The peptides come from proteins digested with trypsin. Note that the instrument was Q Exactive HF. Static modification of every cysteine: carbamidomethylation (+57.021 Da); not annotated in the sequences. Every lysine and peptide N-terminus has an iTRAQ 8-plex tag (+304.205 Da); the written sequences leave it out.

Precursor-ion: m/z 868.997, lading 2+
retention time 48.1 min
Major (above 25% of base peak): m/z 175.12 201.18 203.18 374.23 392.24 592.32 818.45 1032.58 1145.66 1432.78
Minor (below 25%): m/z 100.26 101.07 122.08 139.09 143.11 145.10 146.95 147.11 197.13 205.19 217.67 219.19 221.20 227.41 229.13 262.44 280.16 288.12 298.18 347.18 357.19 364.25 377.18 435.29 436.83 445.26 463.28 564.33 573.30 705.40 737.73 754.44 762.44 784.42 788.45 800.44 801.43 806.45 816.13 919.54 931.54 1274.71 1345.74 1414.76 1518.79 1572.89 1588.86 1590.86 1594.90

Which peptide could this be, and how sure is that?
SAEITIPVTFQAR (near certain, 99%)

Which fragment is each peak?
818.45 [y7] | 592.32 [b3] | 175.12 [y1] | 1032.58 [y9] | 392.24 [b1] | 1145.66 [y10] | 1345.74 [y12] | 806.45 [b5] | 788.45 [b5-H2O] | 801.43 [y7-NH3] | 931.54 [y8] | 564.33 [a3] | 1274.71 [y11] | 298.18 [internal-PVT] | 705.40 [b4] | 377.18 [internal-TFQ] | 919.54 [b6] | 197.13 [internal-PV] | 463.28 [b2] | 280.16 [internal-PVT-H2O] | 573.30 [internal-PVTFQ] | 435.29 [a2] | 800.44 [y7-H2O] | 101.07 [Imm-Q] | 364.25 [a1] | 229.13 [y2-NH3] | 357.19 [y3-NH3]

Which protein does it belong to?
Heat shock protein beta-1 (A0A8C2S8X3), residues 172 to 184; the same sequence is also encoded elsewhere (other genes: 2).

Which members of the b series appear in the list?
b1, b2, b3, b4, b5 and b6.

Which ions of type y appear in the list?
y1, y7, y8, y9, y10, y11 and y12.

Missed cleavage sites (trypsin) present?
The peptide contains none.